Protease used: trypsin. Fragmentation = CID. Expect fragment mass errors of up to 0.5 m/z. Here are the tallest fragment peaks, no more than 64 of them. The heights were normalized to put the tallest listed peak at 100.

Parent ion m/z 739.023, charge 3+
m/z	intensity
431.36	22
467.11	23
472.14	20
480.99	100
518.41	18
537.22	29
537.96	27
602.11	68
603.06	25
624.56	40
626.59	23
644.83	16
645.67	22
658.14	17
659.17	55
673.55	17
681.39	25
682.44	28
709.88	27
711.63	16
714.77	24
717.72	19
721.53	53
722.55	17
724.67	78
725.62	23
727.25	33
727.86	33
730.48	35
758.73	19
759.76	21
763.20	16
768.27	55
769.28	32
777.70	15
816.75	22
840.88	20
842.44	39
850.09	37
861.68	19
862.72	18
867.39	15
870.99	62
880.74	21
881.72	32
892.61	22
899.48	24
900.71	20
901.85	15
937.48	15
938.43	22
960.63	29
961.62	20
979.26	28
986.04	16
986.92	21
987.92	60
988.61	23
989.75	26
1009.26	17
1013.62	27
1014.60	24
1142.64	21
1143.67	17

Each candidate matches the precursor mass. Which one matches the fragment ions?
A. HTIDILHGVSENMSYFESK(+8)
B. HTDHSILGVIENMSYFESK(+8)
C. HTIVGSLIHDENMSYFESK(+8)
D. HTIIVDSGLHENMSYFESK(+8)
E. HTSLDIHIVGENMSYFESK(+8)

Answer: B
Ion types: b and y; matched: 14 for A, 18 for B, 12 for C, 14 for D and 12 for E.

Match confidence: very strong, 99%
Identified fragments: 431.36 [b8²⁺] | 480.99 [b9²⁺] | 518.41 [y4] | 602.11 [b11²⁺] | 659.17 [b12²⁺] | 681.39 [y5] | 724.67 [b13²⁺] | 763.20 [y13²⁺] | 768.27 [y6 or b14²⁺] | 861.68 [b8] | 899.48 [y7] | 960.63 [b9] | 961.62 [b9 M+1] | 987.92 [b17²⁺] | 1013.62 [y8] | 1142.64 [y9] | 1143.67 [y9 M+1]